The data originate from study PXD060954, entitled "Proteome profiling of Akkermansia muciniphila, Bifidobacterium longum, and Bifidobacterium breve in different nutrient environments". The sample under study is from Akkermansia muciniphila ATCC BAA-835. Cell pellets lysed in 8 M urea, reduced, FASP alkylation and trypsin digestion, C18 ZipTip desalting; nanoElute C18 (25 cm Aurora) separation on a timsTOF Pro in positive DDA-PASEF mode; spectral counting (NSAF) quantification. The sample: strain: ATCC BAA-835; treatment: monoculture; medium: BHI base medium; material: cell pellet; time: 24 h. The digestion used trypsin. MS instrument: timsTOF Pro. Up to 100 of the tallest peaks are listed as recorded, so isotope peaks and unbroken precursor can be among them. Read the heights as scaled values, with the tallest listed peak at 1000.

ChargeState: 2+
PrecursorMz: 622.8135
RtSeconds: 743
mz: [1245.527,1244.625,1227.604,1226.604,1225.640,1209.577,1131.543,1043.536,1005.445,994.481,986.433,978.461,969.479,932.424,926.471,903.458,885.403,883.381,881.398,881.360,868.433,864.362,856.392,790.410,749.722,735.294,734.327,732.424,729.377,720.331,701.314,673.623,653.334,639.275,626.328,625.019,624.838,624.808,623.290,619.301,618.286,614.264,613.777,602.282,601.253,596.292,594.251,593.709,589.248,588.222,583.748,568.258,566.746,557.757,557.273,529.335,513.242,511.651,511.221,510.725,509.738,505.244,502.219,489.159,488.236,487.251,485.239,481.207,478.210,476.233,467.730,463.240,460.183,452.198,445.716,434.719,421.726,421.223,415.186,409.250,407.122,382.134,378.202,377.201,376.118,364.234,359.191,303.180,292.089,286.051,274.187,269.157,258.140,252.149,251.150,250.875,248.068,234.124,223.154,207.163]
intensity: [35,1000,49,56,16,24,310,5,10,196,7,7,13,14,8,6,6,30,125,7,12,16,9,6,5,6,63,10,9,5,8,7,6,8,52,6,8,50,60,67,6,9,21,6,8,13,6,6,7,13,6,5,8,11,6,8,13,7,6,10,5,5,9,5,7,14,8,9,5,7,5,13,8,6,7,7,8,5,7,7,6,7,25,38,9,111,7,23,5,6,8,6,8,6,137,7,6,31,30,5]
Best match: LHIFDNQTEK (very high)
PTMs: none
Theoretical neutral mass: 1243.6197 Da
Backbone bonds with an ion: 7 of 9
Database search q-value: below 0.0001
Protein: UDP-N-acetylmuramoylalanine--D-glutamate ligase (murD, B2UPV8)
Protein's organism: Akkermansia muciniphila
Neutral mass: 1243.612 Da
Peak labels: 223.154 is a2; 251.150 is b2; 258.140 is y2-H2O; 359.191 is y3-H2O; 364.234 is b3; 377.201 is y3; 434.719 is b7^2; 476.233 is b8-H2O^2; 485.239 is b8^2; 487.251 is y4-H2O; 488.236 is y4-NH3; 513.242 is int HIFD; 557.273 is y9-H2O^2; 557.757 is y9-NH3^2; 602.282 is y5-NH3; 619.301 is y5; 626.328 is b5; 734.327 is y6; 864.362 is y7-NH3; 868.433 is b7; 881.398 is y7; 969.479 is b8; 994.481 is y8; 1131.543 is y9; 1244.625 is parent